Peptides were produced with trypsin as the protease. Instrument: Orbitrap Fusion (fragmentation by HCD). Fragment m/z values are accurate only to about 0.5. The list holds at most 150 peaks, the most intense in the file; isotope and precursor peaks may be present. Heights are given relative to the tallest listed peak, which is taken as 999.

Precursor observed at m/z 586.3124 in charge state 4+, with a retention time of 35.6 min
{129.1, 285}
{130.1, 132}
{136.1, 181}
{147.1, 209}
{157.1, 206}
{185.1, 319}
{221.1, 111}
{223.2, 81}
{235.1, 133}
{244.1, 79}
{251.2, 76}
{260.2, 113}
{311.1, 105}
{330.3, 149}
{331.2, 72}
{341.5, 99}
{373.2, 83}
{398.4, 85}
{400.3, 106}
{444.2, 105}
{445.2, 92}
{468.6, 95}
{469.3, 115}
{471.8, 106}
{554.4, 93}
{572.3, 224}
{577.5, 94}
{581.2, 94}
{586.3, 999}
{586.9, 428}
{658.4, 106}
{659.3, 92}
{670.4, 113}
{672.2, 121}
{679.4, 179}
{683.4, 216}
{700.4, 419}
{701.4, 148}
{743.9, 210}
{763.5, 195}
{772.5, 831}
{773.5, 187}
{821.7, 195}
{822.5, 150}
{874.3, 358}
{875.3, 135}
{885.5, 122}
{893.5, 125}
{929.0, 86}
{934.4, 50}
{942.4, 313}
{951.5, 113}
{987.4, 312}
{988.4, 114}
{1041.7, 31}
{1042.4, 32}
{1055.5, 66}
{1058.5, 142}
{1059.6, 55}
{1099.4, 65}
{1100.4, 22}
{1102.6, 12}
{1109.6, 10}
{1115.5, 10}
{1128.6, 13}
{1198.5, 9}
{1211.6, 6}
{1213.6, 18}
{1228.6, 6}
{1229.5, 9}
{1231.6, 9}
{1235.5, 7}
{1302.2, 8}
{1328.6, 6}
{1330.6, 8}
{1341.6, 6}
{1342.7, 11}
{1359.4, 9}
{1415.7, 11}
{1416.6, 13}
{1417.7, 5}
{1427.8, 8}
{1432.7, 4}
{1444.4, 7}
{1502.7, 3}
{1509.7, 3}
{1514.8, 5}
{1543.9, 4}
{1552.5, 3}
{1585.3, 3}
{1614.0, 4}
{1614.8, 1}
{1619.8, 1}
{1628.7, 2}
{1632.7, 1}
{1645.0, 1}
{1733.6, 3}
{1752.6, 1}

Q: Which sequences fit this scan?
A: KSDNPSITRDVSGEGVQQALLK [99%]

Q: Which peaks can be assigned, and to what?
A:
ion	m/z
b15^2	772.5
y6	700.4
y1-18	129.1
y5	572.3
y6-17	683.4
b14^2	743.9
y1	147.1
b16^2	821.7
b15-18^2	763.5
b13^2	679.4
y6 iso1	701.4
y13^2	672.2
b13-18^2	670.4
y2	260.2
y7^2	400.3
y4	444.2
y5-18	554.4
y3	373.2
b4^2	223.2
y21-17^2	1099.4
b11	1213.6
y12	1228.6